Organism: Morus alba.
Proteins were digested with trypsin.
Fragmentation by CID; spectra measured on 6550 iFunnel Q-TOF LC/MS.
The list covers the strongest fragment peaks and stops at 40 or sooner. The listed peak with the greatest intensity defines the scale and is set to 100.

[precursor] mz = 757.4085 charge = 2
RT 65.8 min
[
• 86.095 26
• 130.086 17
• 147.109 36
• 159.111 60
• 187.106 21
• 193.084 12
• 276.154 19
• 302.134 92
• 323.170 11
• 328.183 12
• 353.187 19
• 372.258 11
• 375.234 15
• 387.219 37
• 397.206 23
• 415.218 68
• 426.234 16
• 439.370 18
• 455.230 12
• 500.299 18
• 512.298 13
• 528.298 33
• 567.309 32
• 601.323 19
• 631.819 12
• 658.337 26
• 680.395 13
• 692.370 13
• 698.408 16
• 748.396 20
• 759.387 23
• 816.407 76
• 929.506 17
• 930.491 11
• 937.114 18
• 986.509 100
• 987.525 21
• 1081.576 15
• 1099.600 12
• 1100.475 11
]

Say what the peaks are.
276.154  y2 +EK
601.323  y5 +PEV
658.337  y6 +G
759.387  y7 +T
816.407  y8 +G
929.506  y9 +L
986.509  y10 +G
1099.600  y11 +L
187.106  b2 +SV
302.134  b3 +D
415.218  b4 +I
528.298  b5 +L
698.408  b7 +GL
130.086  y1-NH3
1081.576  y11-H2O
397.206  b4-H2O
567.309  b6-H2O
680.395  b7-H2O
159.111  a2
748.396  precursor-H2O²⁺
328.183  VDI internal
86.095  Imm-L/I

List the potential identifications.
SVDILGLGTGPEVEK 99%

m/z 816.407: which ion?
m/z 816.407, ion y8, the last 8 residues (GTGPEVEK), charge 1+.

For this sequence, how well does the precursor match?
By calculation the m/z is 757.4090, which means an error of -0.7 ppm.

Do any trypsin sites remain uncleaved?
No missed cleavages.